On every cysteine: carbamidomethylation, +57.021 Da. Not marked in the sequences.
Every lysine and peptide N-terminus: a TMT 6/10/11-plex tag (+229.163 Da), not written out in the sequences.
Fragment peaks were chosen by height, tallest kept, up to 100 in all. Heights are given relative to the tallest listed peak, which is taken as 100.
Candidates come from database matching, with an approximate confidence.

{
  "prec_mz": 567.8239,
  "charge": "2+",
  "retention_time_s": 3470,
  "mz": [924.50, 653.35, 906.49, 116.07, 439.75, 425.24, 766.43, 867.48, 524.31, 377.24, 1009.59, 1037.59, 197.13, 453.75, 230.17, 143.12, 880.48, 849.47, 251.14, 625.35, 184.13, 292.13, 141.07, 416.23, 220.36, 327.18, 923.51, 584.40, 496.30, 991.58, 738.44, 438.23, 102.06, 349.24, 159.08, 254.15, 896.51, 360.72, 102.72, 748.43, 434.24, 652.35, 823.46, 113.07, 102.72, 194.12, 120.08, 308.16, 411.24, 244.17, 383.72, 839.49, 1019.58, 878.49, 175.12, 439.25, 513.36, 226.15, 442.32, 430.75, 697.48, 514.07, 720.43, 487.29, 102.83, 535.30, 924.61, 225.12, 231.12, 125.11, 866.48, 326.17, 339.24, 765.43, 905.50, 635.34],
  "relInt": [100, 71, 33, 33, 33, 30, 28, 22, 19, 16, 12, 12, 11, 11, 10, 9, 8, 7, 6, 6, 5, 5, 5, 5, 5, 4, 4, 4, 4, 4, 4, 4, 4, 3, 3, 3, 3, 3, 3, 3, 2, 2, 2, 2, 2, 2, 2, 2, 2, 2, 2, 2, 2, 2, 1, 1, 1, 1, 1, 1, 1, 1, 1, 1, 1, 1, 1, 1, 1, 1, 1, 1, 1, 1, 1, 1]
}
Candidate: FFPLDGLP
Assignment confidence: 0.95
Modifications: only the fixed ones
Error: +0.8 ppm
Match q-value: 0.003
Order taken from the database: P3-D5
Marked peaks: b6+ (906.49), y1+ (116.07), b2+ (524.31), b1+ (377.24), cleaved tag (230.17), b5+ (849.47), a7+ (991.58), a1+ (349.24), F immonium (120.08), b7+ (1019.58), a6+ (878.49)

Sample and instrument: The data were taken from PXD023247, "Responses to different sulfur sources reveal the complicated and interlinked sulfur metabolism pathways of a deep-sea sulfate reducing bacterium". Species of origin: Oceanidesulfovibrio marinus. The sample: run type: fraction series; strain: CS1; material: cells. The proteins were cleaved with trypsin. The mass spectrometer used was Q Exactive Plus, with HCD as the fragmentation method.